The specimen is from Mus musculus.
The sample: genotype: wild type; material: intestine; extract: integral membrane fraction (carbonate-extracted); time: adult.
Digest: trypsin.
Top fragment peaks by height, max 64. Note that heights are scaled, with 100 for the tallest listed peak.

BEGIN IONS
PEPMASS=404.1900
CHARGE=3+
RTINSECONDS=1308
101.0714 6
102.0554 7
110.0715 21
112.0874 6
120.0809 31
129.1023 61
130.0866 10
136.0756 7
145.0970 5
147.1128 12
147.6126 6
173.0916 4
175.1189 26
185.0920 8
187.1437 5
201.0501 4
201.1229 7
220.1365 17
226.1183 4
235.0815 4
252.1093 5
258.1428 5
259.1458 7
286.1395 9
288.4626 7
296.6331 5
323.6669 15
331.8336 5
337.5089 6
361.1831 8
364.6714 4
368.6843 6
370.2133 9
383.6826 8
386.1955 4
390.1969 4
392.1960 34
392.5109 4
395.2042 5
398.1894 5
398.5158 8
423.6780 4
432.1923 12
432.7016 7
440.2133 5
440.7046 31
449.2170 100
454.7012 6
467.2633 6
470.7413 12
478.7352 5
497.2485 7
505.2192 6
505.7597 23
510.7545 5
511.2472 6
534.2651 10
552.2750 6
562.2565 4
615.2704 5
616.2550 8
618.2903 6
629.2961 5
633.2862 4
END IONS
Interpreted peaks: y1 +R at 175.1189; y3 +GE at 361.1831; y4^2+ +R at 259.1458; y5^2+ +E at 323.6669; y6^2+ +H at 392.1960; y7^2+ +N at 449.2170; y8^2+ +I at 505.7597; y8^3+ at 337.5089; b2 +(fo)-GD at 201.0501; y5-17 at 629.2961; y6-17^2+ at 383.6826; y7-18^2+ at 440.2133; y7-17^2+ at 440.7046; y8-17^2+ at 497.2485; a3 at 286.1395; precursor-18^3+ at 398.1894; precursor-17^3+ at 398.5158; int. NH at 252.1093; Imm-E at 102.0554; Imm-H at 110.0715; Imm-R-17 at 112.0874
Candidates: {"(fo)-GDINHERGER": "85%"}
Precursor error: -0.4 ppm
Cleavages seen: 7 of 9
Source protein: Sodium/potassium-transporting ATPase subunit beta-1 (Atp1b1, P14094)
Location: 137-146